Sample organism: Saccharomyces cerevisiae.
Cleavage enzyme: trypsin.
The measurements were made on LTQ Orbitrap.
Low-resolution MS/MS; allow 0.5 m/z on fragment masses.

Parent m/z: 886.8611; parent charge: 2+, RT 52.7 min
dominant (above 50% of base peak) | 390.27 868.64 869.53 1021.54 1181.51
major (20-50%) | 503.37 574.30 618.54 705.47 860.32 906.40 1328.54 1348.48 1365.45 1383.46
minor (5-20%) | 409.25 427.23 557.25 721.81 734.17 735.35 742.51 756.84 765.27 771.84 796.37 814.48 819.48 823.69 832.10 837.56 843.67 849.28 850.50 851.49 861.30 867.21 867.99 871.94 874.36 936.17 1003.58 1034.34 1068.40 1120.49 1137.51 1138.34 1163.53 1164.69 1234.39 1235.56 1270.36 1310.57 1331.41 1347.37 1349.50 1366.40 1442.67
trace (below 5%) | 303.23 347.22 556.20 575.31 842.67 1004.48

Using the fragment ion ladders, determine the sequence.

Given a precursor m/z of 886.8611 and a charge of 2+, the neutral mass equals 1771.708 Da.

In the y series, reading runs from the C-terminus and begins at water plus a proton (19.018):
y 390.27: +371.25 = residues left unassigned
y 503.37: +113.10 = L/I
y 618.54: +115.17 = D
y 705.47: +86.93 = S
y 819.48: +114.01 = N
y 906.40: +86.92 = S
y 1021.54: +115.14 = D
y 1181.51: +159.97 = C(+57.02)
y 1328.54: +147.03 = F
y 1442.67: +114.13 = N
MH+ exceeds the last y ion by 330.04, corresponding to residues left unassigned

Start at 1.007 (a proton) and follow the b series from the N-terminus:
b 867.21: +866.20 = residues left unassigned
b 1068.40: +201.19 = a gap, perhaps N + S
b 1270.36: +201.96 = a gap, perhaps A + M, or D + S, or T + T
b 1383.46: +113.10 = L/I
Gap between the last b ion and the whole peptide (MH+, less water): 371.24 = residues left unassigned

Putting the steps together: <330.04>NFC(cam)DSNSDL<371.25>. This is not a full sequence. Mass does not tell L from I, so L stands for either.

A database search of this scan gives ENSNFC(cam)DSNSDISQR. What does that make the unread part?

ENS weighs 330.118, for the gap of 330.04.
SQR weighs 371.192, for the gap of 371.25.
Total: 1771.707 Da calculated, 1771.708 Da from the precursor.

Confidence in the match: confident
Peak annotations: 390.27 [y3]; 503.37 [y4]; 618.54 [y5]; 705.47 [y6]; 819.48 [y7]; 906.40 [y8]; 1021.54 [y9]; 1181.51 [y10]; 1328.54 [y11]; 1442.67 [y12]; 721.81 [y12 2+]; 765.27 [y13 2+]; 867.21 [b7]; 1068.40 [b9]; 1270.36 [b11]; 1383.46 [b12]; 1003.58 [y9-H2O]; 1163.53 [y10-H2O]; 1310.57 [y11-H2O]; 427.23 [b4-H2O]; 574.30 [b5-H2O]; 734.17 [b6-H2O]; 849.28 [b7-H2O]; 850.50 [b7-NH3]; 936.17 [b8-H2O]; 1137.51 [b10-H2O]; 1365.45 [b12-H2O]; 851.49 [b7-NH3 M+1]; 1366.40 [b12-H2O M+1]